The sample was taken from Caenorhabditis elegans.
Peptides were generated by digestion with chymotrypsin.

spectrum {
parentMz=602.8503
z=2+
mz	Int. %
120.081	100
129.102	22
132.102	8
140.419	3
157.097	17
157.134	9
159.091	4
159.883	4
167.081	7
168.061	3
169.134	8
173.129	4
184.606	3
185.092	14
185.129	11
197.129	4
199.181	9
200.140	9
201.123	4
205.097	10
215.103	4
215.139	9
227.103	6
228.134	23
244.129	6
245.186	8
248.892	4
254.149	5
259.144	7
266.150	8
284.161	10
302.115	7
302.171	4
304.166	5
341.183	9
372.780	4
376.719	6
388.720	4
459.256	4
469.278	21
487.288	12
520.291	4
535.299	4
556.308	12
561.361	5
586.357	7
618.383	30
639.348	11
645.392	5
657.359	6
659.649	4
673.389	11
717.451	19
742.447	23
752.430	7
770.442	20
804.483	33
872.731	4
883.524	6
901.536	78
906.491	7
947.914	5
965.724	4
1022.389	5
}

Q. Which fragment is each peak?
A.
132.102  y(1) +L
245.186  y(2) +L
561.361  y(5) +KST
618.383  y(6) +G
717.451  y(7) +V
804.483  y(8) +S
901.536  y(9) +P
157.097  b(2) +VG
304.166  b(3) +F
883.524  y(9)-H2O
129.102  a(2)
167.081  int(PS-H2O)
185.092  int(PS)
197.129  int(TL-H2O)
205.097  int(GF)
215.139  int(TL)
244.129  int(SVG)
266.150  int(PSV-H2O)
284.161  int(PSV)
302.171  int(STL)
341.183  int(PSVG)
469.278  int(PSVGK)
556.308  int(PSVGKS)
120.081  Imm-F

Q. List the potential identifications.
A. VGFPSVGKSTLL [near certain]

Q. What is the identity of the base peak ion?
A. That's Imm-F at m/z 120.081, in other words the immonium ion of phenylalanine.

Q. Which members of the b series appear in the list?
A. b2 and b3.

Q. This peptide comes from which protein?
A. Uncharacterized GTP-binding protein C02F5.3 (C02F5.3, P34280), residues 68 to 79 (not unique: other genes encoding it, 1).

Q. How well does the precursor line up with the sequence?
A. We calculate m/z 602.8504, so the error is -0.2 ppm.